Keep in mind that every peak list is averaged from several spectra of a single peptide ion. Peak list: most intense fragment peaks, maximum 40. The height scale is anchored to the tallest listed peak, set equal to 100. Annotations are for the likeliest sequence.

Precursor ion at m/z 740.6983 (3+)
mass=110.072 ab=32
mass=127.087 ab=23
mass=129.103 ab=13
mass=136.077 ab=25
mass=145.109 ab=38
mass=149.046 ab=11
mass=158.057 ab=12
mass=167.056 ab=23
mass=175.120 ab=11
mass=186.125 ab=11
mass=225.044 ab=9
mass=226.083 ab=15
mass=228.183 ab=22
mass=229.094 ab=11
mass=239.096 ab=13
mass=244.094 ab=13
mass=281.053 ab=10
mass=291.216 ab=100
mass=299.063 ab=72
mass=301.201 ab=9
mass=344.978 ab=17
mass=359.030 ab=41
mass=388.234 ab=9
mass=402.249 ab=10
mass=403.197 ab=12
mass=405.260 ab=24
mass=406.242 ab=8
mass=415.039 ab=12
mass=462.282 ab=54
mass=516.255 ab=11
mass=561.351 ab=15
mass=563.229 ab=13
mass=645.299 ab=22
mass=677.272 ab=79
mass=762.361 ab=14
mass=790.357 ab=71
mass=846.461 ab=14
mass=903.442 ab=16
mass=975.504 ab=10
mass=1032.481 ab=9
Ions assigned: y1 (291.216), y2 (405.260), y3 (462.282), y4 (561.351), y7 (846.461), y8 (975.504), b2 (403.197), b3 (563.229), b4 (677.272), b5 (790.357), b6 (903.442), b7 (1032.481), y2-NH3 (388.234), a5 (762.361), int(EN-H2O) (226.083), int(NN) (229.094), int(EN) (244.094), intact tag (145.109)
What it could be:
1) [iTRAQ4plex]-EEC[Carbamidomethyl]NLIENVEGNNVGNK[iTRAQ4plex], probability 0.99
Modified residues: an iTRAQ 4-plex tag on the N-terminus, carbamidomethylation on C3 and an iTRAQ 4-plex tag on K17 | Chemical formula: C85[13C]6H150N26[15N]2O34S | Calculated monoisotopic mass: 2219.0732 Da | Backbone bonds with an ion: 12 of 16 | Order not fixed by the main ion series: E1-E2, N8-V9, G11-N13

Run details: Sample origin: Plasmodium falciparum. The technique used to fragment the peptides was HCD.